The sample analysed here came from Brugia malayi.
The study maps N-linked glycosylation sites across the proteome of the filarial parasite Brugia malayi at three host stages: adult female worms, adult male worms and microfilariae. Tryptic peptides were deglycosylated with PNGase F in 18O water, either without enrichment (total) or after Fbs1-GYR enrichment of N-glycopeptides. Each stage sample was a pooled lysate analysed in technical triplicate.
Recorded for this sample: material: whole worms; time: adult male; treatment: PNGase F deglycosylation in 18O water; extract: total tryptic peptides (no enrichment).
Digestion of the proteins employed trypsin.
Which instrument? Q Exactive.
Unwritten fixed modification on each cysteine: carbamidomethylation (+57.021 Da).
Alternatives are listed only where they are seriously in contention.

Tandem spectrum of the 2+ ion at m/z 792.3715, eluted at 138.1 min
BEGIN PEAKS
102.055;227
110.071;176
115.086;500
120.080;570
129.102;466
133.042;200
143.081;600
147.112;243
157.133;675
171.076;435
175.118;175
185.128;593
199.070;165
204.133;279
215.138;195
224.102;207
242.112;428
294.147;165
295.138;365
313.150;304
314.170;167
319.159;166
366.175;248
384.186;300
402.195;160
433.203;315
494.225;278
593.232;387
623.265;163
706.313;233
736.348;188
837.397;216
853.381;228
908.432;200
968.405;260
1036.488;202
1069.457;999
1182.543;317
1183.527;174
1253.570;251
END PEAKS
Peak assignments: y1 +K 147.112 | y2 +M(+15.99) 294.147 | y4 +AE 494.225 | y5 +E 623.265 | y6 +L 736.348 | y7 +T 837.397 | y8 +A 908.432 | y9 +Q 1036.488 | y10 +M(+15.99) 1183.527 | b2 +AL 185.128 | b3 +E 314.170 | y1-18 129.102 | a2 157.133 | immonium E 102.055
Leading candidate: ALESM(+15.99)QATLEAEM(+15.99)K [99%]
Modified residues: oxidation on M5 and oxidation on M13 | Calculated monoisotopic mass: 1582.7219 Da | Explained intensity: 32% | Bonds covered: 11 of 13 | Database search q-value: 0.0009 | From protein: BMA-MYO-3 (Bma-myo-3, A0A1P6BIP7)